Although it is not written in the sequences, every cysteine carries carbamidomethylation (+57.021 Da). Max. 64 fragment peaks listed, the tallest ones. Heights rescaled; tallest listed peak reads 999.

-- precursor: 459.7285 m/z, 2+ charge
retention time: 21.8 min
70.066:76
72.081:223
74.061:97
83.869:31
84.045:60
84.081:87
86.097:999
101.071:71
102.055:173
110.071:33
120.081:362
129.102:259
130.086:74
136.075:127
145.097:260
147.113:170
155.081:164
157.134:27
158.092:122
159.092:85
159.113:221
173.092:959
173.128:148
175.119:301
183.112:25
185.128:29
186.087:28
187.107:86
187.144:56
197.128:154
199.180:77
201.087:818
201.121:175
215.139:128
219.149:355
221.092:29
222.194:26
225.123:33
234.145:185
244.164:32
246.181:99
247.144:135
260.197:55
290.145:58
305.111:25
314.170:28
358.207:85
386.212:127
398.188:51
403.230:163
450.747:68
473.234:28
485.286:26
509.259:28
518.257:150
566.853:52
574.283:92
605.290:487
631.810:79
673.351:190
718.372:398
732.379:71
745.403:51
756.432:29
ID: AELSDLDR (prob. 0.80) or AELSDIDR (prob. 0.20)
Mass alone cannot separate the I and L versions.
Neutral mass: 917.442 Da
Peaks accounted for for the first candidate: {"imm. L/I": 86.097, "a2": 173.092, "b2": 201.087, "y5": 605.290, "y6": 718.372, "y1": 175.119, "LS internal": 201.121, "imm. E": 102.055, "y3": 403.230, "y4": 518.257, "LS-CO internal": 173.128, "y1-NH3": 158.092, "imm. E-H2O": 84.045, "y2": 290.145, "b3": 314.170, "LS-H2O internal": 183.112}

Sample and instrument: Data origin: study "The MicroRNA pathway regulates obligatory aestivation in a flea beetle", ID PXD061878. Sample origin: Psylliodes chrysocephalus. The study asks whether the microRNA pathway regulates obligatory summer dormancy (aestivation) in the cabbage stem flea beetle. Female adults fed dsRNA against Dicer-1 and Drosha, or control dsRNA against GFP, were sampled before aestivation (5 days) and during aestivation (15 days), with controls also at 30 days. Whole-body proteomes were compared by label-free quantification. Sample conditions: material: whole body, adult females (pool of 4). Digestion protease: trypsin. Setup: Q Exactive, HCD.